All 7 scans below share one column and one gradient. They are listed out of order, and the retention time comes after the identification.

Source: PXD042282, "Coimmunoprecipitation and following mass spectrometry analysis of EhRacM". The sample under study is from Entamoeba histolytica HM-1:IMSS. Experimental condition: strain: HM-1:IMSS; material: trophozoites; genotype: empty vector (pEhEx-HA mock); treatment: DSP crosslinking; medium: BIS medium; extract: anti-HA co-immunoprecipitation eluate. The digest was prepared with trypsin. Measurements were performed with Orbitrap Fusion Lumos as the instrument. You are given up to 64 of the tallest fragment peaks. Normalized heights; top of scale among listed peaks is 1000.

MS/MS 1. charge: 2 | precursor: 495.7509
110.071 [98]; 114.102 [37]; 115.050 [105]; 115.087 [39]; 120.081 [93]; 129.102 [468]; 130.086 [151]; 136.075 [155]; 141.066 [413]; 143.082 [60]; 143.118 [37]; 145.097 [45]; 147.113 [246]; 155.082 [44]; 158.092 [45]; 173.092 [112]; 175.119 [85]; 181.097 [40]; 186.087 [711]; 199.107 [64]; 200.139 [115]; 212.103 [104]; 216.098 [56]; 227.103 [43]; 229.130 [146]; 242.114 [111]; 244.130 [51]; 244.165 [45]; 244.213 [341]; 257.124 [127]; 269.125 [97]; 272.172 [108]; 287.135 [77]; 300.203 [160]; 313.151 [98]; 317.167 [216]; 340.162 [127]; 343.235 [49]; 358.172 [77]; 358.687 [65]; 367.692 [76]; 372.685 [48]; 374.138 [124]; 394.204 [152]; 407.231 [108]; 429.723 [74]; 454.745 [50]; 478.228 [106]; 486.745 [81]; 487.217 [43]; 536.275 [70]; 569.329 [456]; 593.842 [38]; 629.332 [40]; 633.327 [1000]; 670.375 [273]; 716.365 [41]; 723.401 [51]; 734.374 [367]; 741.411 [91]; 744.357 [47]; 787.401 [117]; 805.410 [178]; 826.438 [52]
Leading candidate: GGAATPEM(ox)LK, probability 0.99
Labelled peaks:
110.071 [98] ?; 114.102 [37] ?; 115.050 [105] b2; 115.087 [39] int AA-CO; 120.081 [93] ?; 129.102 [468] y1-H2O; 130.086 [151] y1-NH3; 136.075 [155] ?; 141.066 [413] ?; 143.082 [60] int AA; 143.118 [37] ?; 145.097 [45] int AT-CO; 147.113 [246] y1; 155.082 [44] int AT-H2O; 158.092 [45] a3; 173.092 [112] int AT; 175.119 [85] ?; 181.097 [40] int TP-H2O; 186.087 [711] b3; 199.107 [64] int TP; 200.139 [115] ?; 212.103 [104] ?; 216.098 [56] ?; 227.103 [43] int PE; 229.130 [146] a4; 242.114 [111] ?; 244.130 [51] int AAT; 244.165 [45] ?; 244.213 [341] ?; 257.124 [127] b4; 269.125 [97] ?; 272.172 [108] ?; 287.135 [77] ?; 300.203 [160] ?; 313.151 [98] ?; 317.167 [216] y5²⁺; 340.162 [127] b5-H2O; 343.235 [49] y3-CH4SO; 358.172 [77] b5; 358.687 [65] y6-H2O²⁺; 367.692 [76] y6²⁺; 372.685 [48] ?; 374.138 [124] int PEM(ox); 394.204 [152] y7-H2O²⁺; 407.231 [108] y3; 429.723 [74] y8-H2O²⁺; 454.745 [50] ?; 478.228 [106] ?; 486.745 [81] parent-H2O²⁺; 487.217 [43] ?; 536.275 [70] y4; 569.329 [456] y5-CH4SO; 593.842 [38] ?; 629.332 [40] ?; 633.327 [1000] y5; 670.375 [273] y6-CH4SO; 716.365 [41] y6-H2O; 723.401 [51] ?; 734.374 [367] y6; 741.411 [91] y7-CH4SO; 744.357 [47] ?; 787.401 [117] y7-H2O; 805.410 [178] y7; 826.438 [52] ?
RT: 27.8 min

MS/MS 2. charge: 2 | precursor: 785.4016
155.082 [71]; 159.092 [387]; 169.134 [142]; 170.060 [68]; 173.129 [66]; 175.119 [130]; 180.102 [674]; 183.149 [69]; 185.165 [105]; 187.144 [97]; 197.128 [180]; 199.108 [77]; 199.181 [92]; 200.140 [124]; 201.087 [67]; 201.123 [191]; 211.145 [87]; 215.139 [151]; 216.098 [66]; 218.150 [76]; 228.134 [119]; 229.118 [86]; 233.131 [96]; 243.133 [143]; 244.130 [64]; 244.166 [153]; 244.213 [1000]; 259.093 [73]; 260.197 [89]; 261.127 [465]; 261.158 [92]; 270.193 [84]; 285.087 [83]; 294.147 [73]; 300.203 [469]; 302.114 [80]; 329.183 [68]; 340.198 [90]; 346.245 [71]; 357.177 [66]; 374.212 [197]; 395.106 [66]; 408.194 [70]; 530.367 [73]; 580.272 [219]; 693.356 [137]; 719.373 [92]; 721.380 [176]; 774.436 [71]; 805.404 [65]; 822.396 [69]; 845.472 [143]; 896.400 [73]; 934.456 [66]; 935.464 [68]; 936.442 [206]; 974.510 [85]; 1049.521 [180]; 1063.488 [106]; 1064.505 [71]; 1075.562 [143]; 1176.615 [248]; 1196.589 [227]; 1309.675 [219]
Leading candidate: IM(ox)LFLNEIGNFDK, probability 0.99
Labelled peaks:
155.082 [71] ?; 159.092 [387] ?; 169.134 [142] ?; 170.060 [68] ?; 173.129 [66] ?; 175.119 [130] ?; 180.102 [674] ?; 183.149 [69] ?; 185.165 [105] ?; 187.144 [97] ?; 197.128 [180] b2-CH4SO; 199.108 [77] ?; 199.181 [92] ?; 200.140 [124] ?; 201.087 [67] ?; 201.123 [191] ?; 211.145 [87] ?; 215.139 [151] ?; 216.098 [66] ?; 218.150 [76] ?; 228.134 [119] ?; 229.118 [86] ?; 233.131 [96] a2; 243.133 [143] ?; 244.130 [64] y2-H2O; 244.166 [153] ?; 244.213 [1000] ?; 259.093 [73] ?; 260.197 [89] ?; 261.127 [465] b2; 261.158 [92] ?; 270.193 [84] ?; 285.087 [83] ?; 294.147 [73] ?; 300.203 [469] ?; 302.114 [80] ?; 329.183 [68] ?; 340.198 [90] ?; 346.245 [71] ?; 357.177 [66] int LNE; 374.212 [197] b3; 395.106 [66] ?; 408.194 [70] int M(ox)LF; 530.367 [73] ?; 580.272 [219] y5; 693.356 [137] y6; 719.373 [92] ?; 721.380 [176] ?; 774.436 [71] ?; 805.404 [65] ?; 822.396 [69] y7; 845.472 [143] ?; 896.400 [73] ?; 934.456 [66] ?; 935.464 [68] ?; 936.442 [206] y8; 974.510 [85] ?; 1049.521 [180] y9; 1063.488 [106] ?; 1064.505 [71] ?; 1075.562 [143] ?; 1176.615 [248] ?; 1196.589 [227] y10; 1309.675 [219] y11
RT: 81.0 min

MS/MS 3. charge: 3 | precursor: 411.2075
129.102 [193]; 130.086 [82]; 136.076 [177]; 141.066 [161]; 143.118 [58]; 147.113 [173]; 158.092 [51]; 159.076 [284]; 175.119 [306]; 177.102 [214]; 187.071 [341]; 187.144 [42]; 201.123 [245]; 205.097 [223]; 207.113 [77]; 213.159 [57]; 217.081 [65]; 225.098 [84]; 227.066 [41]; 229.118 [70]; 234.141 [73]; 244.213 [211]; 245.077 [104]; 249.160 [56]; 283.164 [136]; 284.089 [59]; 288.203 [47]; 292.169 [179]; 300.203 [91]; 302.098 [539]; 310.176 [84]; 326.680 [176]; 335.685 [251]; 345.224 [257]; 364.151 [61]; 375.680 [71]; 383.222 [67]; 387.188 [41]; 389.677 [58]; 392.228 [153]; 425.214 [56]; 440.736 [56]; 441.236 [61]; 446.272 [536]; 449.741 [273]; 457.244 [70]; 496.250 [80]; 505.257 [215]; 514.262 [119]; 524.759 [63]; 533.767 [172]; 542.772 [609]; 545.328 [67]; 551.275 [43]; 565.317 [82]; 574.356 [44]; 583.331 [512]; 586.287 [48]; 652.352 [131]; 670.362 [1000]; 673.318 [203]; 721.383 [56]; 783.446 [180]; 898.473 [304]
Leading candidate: FGEDLSHTGIR, probability 0.99
Labelled peaks:
129.102 [193] ?; 130.086 [82] ?; 136.076 [177] ?; 141.066 [161] int TG-H2O; 143.118 [58] ?; 147.113 [173] ?; 158.092 [51] y1-NH3; 159.076 [284] int TG; 175.119 [306] y1; 177.102 [214] a2; 187.071 [341] int GE; 187.144 [42] ?; 201.123 [245] int LS; 205.097 [223] b2; 207.113 [77] ?; 213.159 [57] ?; 217.081 [65] int ED-CO; 225.098 [84] int SH; 227.066 [41] int ED-H2O; 229.118 [70] int DL; 234.141 [73] ?; 244.213 [211] ?; 245.077 [104] int ED; 249.160 [56] ?; 283.164 [136] y5-H2O²⁺; 284.089 [59] int GED-H2O; 288.203 [47] y2; 292.169 [179] y5²⁺; 300.203 [91] ?; 302.098 [539] int GED; 310.176 [84] ?; 326.680 [176] y6-H2O²⁺; 335.685 [251] y6²⁺; 345.224 [257] y3; 364.151 [61] ?; 375.680 [71] ?; 383.222 [67] y7-H2O²⁺; 387.188 [41] ?; 389.677 [58] ?; 392.228 [153] y7²⁺; 425.214 [56] ?; 440.736 [56] y8-H2O²⁺; 441.236 [61] y8-H2O²⁺ M+1; 446.272 [536] y4; 449.741 [273] y8²⁺; 457.244 [70] ?; 496.250 [80] ?; 505.257 [215] y9-H2O²⁺; 514.262 [119] y9²⁺; 524.759 [63] ?; 533.767 [172] y10-H2O²⁺; 542.772 [609] y10²⁺; 545.328 [67] ?; 551.275 [43] ?; 565.317 [82] y5-H2O; 574.356 [44] ?; 583.331 [512] y5; 586.287 [48] ?; 652.352 [131] y6-H2O; 670.362 [1000] y6; 673.318 [203] ?; 721.383 [56] ?; 783.446 [180] y7; 898.473 [304] y8
RT: 44.8 min

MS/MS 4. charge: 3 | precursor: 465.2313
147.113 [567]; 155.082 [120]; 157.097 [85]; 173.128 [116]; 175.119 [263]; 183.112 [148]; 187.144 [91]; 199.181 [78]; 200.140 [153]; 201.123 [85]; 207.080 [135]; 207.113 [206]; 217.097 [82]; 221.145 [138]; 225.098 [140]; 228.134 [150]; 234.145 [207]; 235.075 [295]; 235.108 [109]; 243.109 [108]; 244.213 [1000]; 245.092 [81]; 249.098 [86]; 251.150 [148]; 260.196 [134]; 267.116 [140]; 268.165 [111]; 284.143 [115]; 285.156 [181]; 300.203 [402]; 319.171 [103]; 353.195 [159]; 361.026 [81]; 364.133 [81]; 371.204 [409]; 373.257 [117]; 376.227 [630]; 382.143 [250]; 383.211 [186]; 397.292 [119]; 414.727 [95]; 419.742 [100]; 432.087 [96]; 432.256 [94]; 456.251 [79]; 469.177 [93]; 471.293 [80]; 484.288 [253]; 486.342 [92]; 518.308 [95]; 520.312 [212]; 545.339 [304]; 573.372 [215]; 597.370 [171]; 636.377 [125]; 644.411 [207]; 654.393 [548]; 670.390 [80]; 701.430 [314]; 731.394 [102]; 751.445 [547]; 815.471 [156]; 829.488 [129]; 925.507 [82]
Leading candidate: M(ox)SFSSSPGLIHSK, probability 0.99
Labelled peaks:
147.113 [567] y1; 155.082 [120] ?; 157.097 [85] ?; 173.128 [116] ?; 175.119 [263] ?; 183.112 [148] ?; 187.144 [91] ?; 199.181 [78] ?; 200.140 [153] ?; 201.123 [85] ?; 207.080 [135] a2; 207.113 [206] ?; 217.097 [82] ?; 221.145 [138] ?; 225.098 [140] ?; 228.134 [150] ?; 234.145 [207] y2; 235.075 [295] b2; 235.108 [109] ?; 243.109 [108] ?; 244.213 [1000] ?; 245.092 [81] ?; 249.098 [86] ?; 251.150 [148] ?; 260.196 [134] ?; 267.116 [140] ?; 268.165 [111] int PGL; 284.143 [115] ?; 285.156 [181] ?; 300.203 [402] ?; 319.171 [103] ?; 353.195 [159] y3-H2O; 361.026 [81] ?; 364.133 [81] b3-H2O; 371.204 [409] y3; 373.257 [117] ?; 376.227 [630] y7²⁺; 382.143 [250] b3; 383.211 [186] ?; 397.292 [119] ?; 414.727 [95] ?; 419.742 [100] y8²⁺; 432.087 [96] ?; 432.256 [94] ?; 456.251 [79] ?; 469.177 [93] b4; 471.293 [80] ?; 484.288 [253] y4; 486.342 [92] ?; 518.308 [95] int PGLIH; 520.312 [212] ?; 545.339 [304] ?; 573.372 [215] ?; 597.370 [171] y5; 636.377 [125] y6-H2O; 644.411 [207] ?; 654.393 [548] y6; 670.390 [80] ?; 701.430 [314] ?; 731.394 [102] ?; 751.445 [547] y7; 815.471 [156] ?; 829.488 [129] ?; 925.507 [82] y9
Further peaks fit a co-eluting peptide: VGQVLISGR (2+, m/z 464.78): 157.097 b2, 175.119 y1, 285.156 b3, 319.171 y3, 432.256 y4, 545.339 y5, 644.411 y6, 829.488 y8
RT: 40.1 min

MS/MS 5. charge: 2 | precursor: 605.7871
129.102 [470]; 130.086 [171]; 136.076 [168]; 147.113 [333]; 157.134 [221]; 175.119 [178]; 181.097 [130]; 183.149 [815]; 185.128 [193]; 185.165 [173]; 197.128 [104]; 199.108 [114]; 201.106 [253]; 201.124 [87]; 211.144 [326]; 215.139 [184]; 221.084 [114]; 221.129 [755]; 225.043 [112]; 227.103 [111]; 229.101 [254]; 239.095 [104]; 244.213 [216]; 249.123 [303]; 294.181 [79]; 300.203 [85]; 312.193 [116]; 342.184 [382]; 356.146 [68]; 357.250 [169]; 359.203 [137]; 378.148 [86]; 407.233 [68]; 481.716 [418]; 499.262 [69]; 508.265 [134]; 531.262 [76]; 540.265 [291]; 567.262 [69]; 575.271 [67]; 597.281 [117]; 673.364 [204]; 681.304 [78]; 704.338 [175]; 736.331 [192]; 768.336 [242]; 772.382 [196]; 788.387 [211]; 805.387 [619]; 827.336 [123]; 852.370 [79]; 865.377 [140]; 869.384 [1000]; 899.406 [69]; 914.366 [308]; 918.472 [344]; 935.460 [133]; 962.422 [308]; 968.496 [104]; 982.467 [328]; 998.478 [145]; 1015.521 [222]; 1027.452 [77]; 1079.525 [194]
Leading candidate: MPITSNC(cam)M(ox)IK, probability 0.99
Labelled peaks:
129.102 [470] y1-H2O; 130.086 [171] y1-NH3; 136.076 [168] ?; 147.113 [333] y1; 157.134 [221] ?; 175.119 [178] ?; 181.097 [130] ?; 183.149 [815] ?; 185.128 [193] ?; 185.165 [173] ?; 197.128 [104] ?; 199.108 [114] ?; 201.106 [253] a2; 201.124 [87] ?; 211.144 [326] ?; 215.139 [184] ?; 221.084 [114] ?; 221.129 [755] ?; 225.043 [112] ?; 227.103 [111] ?; 229.101 [254] b2; 239.095 [104] ?; 244.213 [216] ?; 249.123 [303] ?; 294.181 [79] int PIT-H2O; 300.203 [85] ?; 312.193 [116] int PIT; 342.184 [382] b3; 356.146 [68] ?; 357.250 [169] ?; 359.203 [137] ?; 378.148 [86] ?; 407.233 [68] y3; 481.716 [418] ?; 499.262 [69] ?; 508.265 [134] y9-CH4SO²⁺; 531.262 [76] y9-H2O²⁺; 540.265 [291] y9²⁺; 567.262 [69] y4; 575.271 [67] ?; 597.281 [117] ?; 673.364 [204] ?; 681.304 [78] y5; 704.338 [175] y6-CH4SO; 736.331 [192] ?; 768.336 [242] y6; 772.382 [196] ?; 788.387 [211] ?; 805.387 [619] y7-CH4SO; 827.336 [123] ?; 852.370 [79] ?; 865.377 [140] ?; 869.384 [1000] y7; 899.406 [69] ?; 914.366 [308] ?; 918.472 [344] y8-CH4SO; 935.460 [133] ?; 962.422 [308] ?; 968.496 [104] ?; 982.467 [328] y8; 998.478 [145] ?; 1015.521 [222] y9-CH4SO; 1027.452 [77] ?; 1079.525 [194] y9
RT: 39.5 min

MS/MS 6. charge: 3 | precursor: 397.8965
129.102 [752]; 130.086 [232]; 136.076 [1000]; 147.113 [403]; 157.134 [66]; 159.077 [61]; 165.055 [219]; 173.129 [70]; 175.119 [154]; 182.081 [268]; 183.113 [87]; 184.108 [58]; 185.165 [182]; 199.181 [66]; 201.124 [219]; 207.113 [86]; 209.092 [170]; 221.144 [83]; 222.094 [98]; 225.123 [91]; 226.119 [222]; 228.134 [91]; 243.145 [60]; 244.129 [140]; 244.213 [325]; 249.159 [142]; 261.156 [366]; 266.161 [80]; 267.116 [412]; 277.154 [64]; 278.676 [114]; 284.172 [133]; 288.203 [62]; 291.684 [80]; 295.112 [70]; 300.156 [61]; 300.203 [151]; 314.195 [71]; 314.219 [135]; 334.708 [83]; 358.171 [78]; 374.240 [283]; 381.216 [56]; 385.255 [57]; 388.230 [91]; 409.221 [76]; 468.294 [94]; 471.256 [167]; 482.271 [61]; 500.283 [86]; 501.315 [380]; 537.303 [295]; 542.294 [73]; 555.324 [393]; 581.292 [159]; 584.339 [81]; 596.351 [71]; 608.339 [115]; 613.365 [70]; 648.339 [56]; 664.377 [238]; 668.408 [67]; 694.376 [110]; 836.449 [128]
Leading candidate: LNKDLAYLNK, probability 0.99
Labelled peaks:
129.102 [752] y1-H2O; 130.086 [232] y1-NH3; 136.076 [1000] immonium Y; 147.113 [403] y1; 157.134 [66] ?; 159.077 [61] ?; 165.055 [219] ?; 173.129 [70] ?; 175.119 [154] ?; 182.081 [268] ?; 183.113 [87] ?; 184.108 [58] ?; 185.165 [182] ?; 199.181 [66] ?; 201.124 [219] ?; 207.113 [86] ?; 209.092 [170] ?; 221.144 [83] ?; 222.094 [98] ?; 225.123 [91] ?; 226.119 [222] ?; 228.134 [91] b2; 243.145 [60] y2-H2O; 244.129 [140] y2-NH3; 244.213 [325] ?; 249.159 [142] ?; 261.156 [366] y2; 266.161 [80] ?; 267.116 [412] ?; 277.154 [64] ?; 278.676 [114] ?; 284.172 [133] ?; 288.203 [62] ?; 291.684 [80] ?; 295.112 [70] ?; 300.156 [61] int DLA; 300.203 [151] ?; 314.195 [71] ?; 314.219 [135] ?; 334.708 [83] ?; 358.171 [78] int NKD; 374.240 [283] y3; 381.216 [56] ?; 385.255 [57] ?; 388.230 [91] ?; 409.221 [76] ?; 468.294 [94] ?; 471.256 [167] b4; 482.271 [61] ?; 500.283 [86] ?; 501.315 [380] ?; 537.303 [295] y4; 542.294 [73] ?; 555.324 [393] ?; 581.292 [159] ?; 584.339 [81] b5; 596.351 [71] ?; 608.339 [115] y5; 613.365 [70] ?; 648.339 [56] ?; 664.377 [238] ?; 668.408 [67] ?; 694.376 [110] ?; 836.449 [128] y7
RT: 41.2 min

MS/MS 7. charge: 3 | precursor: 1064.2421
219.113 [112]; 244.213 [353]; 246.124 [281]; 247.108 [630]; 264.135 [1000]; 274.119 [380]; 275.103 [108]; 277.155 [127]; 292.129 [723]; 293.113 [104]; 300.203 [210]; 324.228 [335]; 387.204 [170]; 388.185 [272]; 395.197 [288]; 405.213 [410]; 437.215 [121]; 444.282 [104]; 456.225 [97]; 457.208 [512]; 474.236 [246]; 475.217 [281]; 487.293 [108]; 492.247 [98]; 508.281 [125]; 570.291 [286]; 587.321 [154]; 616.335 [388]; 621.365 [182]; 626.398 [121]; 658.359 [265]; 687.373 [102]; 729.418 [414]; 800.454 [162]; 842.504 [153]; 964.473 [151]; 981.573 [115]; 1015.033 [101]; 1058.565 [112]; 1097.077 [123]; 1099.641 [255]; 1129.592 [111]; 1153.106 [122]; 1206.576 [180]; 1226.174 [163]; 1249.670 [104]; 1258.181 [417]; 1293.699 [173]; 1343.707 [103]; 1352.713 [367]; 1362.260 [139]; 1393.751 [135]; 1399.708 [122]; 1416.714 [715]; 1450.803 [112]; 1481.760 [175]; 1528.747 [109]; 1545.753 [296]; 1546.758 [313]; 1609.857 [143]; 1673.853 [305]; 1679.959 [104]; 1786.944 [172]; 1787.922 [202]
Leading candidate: QYISLAPILYEIIKEPINQNNDLLM(ox)TK, probability 0.99
Labelled peaks:
219.113 [112] ?; 244.213 [353] ?; 246.124 [281] ?; 247.108 [630] ?; 264.135 [1000] a2; 274.119 [380] b2-H2O; 275.103 [108] b2-NH3; 277.155 [127] int YI; 292.129 [723] b2; 293.113 [104] int YE; 300.203 [210] ?; 324.228 [335] int PIL; 387.204 [170] b3-H2O; 388.185 [272] b3-NH3; 395.197 [288] y3; 405.213 [410] b3; 437.215 [121] ?; 444.282 [104] y4-CH4SO; 456.225 [97] ?; 457.208 [512] ?; 474.236 [246] b4-H2O; 475.217 [281] b4-NH3; 487.293 [108] int PILY; 492.247 [98] b4; 508.281 [125] y4; 570.291 [286] ?; 587.321 [154] b5-H2O; 616.335 [388] int PILYE; 621.365 [182] y5; 626.398 [121] ?; 658.359 [265] b6-H2O; 687.373 [102] ?; 729.418 [414] int PILYEI; 800.454 [162] ?; 842.504 [153] ?; 964.473 [151] y8; 981.573 [115] b9-H2O; 1015.033 [101] y17²⁺; 1058.565 [112] parent-NH3³⁺; 1097.077 [123] ?; 1099.641 [255] ?; 1129.592 [111] ?; 1153.106 [122] y19²⁺; 1206.576 [180] y10; 1226.174 [163] y21-CH4SO²⁺; 1249.670 [104] y21-NH3²⁺; 1258.181 [417] y21²⁺; 1293.699 [173] y22²⁺; 1343.707 [103] ?; 1352.713 [367] y12-CH4SO; 1362.260 [139] ?; 1393.751 [135] y24²⁺; 1399.708 [122] y12-NH3; 1416.714 [715] y12; 1450.803 [112] ?; 1481.760 [175] y13-CH4SO; 1528.747 [109] y13-NH3; 1545.753 [296] y13; 1546.758 [313] y13 M+1; 1609.857 [143] y14-CH4SO; 1673.853 [305] y14; 1679.959 [104] ?; 1786.944 [172] y15; 1787.922 [202] ?
RT: 90.7 min